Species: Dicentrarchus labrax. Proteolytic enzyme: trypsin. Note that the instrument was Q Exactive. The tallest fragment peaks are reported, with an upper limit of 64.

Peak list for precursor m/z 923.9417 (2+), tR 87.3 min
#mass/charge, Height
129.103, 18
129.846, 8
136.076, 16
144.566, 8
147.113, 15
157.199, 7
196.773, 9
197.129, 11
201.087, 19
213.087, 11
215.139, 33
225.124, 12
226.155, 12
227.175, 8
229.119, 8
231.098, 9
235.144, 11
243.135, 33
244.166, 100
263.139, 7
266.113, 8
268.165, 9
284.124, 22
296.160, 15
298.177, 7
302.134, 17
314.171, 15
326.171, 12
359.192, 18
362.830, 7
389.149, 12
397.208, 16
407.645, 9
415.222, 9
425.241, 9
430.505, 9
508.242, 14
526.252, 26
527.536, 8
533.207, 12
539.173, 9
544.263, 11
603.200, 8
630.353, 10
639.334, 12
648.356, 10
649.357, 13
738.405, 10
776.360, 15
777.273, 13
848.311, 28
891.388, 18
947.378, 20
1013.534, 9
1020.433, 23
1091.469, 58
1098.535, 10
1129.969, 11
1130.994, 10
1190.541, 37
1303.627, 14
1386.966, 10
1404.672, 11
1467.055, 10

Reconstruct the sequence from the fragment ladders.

Neutral mass 1845.869 Da (precursor m/z 923.9417, 2+).

Series: y; read from: C-terminus; start: water plus a proton (19.018):
y1 147.113: +128.095 = K
y2 244.166: +97.053 = P
y3 359.192: +115.026 = D
y(n) 776.360: +417.168 = an unassigned stretch
y(n) 891.388: +115.028 = D
y(n) 1020.433: +129.045 = E
y(n) 1091.469: +71.036 = A
y(n) 1190.541: +99.072 = V
y(n) 1303.627: +113.086 = L/I
y(n) 1404.672: +101.045 = T
Delta mass, final y ion to intact peptide (MH+): 442.20 = an unassigned stretch

b series (read from the N-terminus; start 1.007, a proton):
b2 243.135: +242.128 = a gap that fits E + L/I, or K + N (order open)
b3 314.171: +71.036 = A
b5 544.263: +230.092 = a gap that fits E + T, or M + V (order open)

Given the precursor mass, the b ion at 314.171 and the y ion at 1404.672 break bonds that are 129.04 apart: E

Combined: {242.128}AETLVAED{417.168}DPK. These steps give only the mass of each gap. Leu and Ile weigh the same, so both are written L.

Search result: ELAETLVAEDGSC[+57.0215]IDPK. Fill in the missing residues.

EL weighs 242.127, for the gap of 242.128.
GSC[+57.0215]I weighs 417.168, for the gap of 417.168.
Peptide mass: 1845.867 Da (calculated).

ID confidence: 99%
Matched peaks: 129.103 y1-H2O; 147.113 y1; 201.087 internal AE; 213.087 internal DP; 215.139 a2; 225.124 b2-H2O; 226.155 y2-H2O; 229.119 internal ID; 231.098 internal ET; 243.135 b2; 244.166 y2; 284.124 internal AET-H2O; 296.160 b3-H2O; 302.134 internal AET; 314.171 b3; 326.171 internal IDP; 359.192 y3; 389.149 internal C[+57.0215]ID; 415.222 internal LAET; 526.252 b5-H2O; 544.263 b5; 639.334 b6-H2O; 738.405 b7-H2O; 776.360 y7; 891.388 y8; 1020.433 y9; 1091.469 y10; 1190.541 y11; 1303.627 y12; 1404.672 y13